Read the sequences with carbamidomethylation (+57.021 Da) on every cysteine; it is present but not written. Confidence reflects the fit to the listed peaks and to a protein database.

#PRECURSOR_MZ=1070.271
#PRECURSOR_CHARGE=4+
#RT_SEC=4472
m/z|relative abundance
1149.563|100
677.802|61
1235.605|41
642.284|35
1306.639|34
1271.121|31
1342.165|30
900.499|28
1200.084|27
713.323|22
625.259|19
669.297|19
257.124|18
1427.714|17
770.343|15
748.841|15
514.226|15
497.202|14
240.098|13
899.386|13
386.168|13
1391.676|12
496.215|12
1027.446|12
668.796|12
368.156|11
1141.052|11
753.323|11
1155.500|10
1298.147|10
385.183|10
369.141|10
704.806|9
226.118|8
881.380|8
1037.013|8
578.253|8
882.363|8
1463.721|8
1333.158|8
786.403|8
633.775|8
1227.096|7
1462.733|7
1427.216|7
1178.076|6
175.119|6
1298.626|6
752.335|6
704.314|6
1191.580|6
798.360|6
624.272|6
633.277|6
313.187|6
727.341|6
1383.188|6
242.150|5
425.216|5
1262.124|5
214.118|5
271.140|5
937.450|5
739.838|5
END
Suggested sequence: QEQQQQQ(deam)QQQAAAVAAAATPQAQSSQPQSMLDQQRELAR
Conf.: 90%
Bonds covered: 20 of 38 | Protein: Bromodomain-containing protein 4 (BRD4, O60885) | Species: Homo sapiens | Measured neutral mass: 4277.055 Da | Stretches of unproven order: Q1-Q3, Q10-A11, A13-V14, P20-Q21, A22-Q23, S24-Q26, P27-D32, Q33-A38
Identified fragments:
175.119	y1
214.118	int. AAA
226.118	int. PQ
240.098	b2-H2O
242.150	int. AAV
257.124	int. QQ
271.140	int. QAA
313.187	int. AAAV
368.156	b3-H2O
369.141	b3-NH3
385.183	int. QQQ
386.168	b3
425.216	int. PQAQ
496.215	b4-H2O
497.202	b4-NH3
514.226	b4
624.272	b5-H2O
625.259	b5-NH3
642.284	b5
752.335	b6-H2O
753.323	b6-NH3
770.343	b6
786.403	y13 2+
881.380	b7-H2O
882.363	b7-NH3
899.386	b7
900.499	y7
937.450	y16 2+
1027.446	b8
1037.013	y18 2+
1141.052	y20-NH3 2+
1149.563	y20 2+
1155.500	b9
1191.580	y21-NH3 2+
1200.084	y21 2+
1227.096	y22-NH3 2+
1235.605	y22 2+
1262.124	y23-H2O 2+
1271.121	y23 2+
1298.147	y24-NH3 2+
1306.639	y24 2+
1333.158	y25-H2O 2+
1342.165	y25 2+
1383.188	y26-NH3 2+
1427.216	y27 2+
1427.714	y27 2+ iso1
1462.733	y28 2+

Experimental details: Species sampled: Homo sapiens. Recorded for this sample: strain: HEK293T; material: Myc-BRD4 immunoprecipitate gel band; genotype: overexpression of Myc-BRD4. Digestion: trypsin. MS instrument: Orbitrap Fusion Lumos | fragmentation: HCD.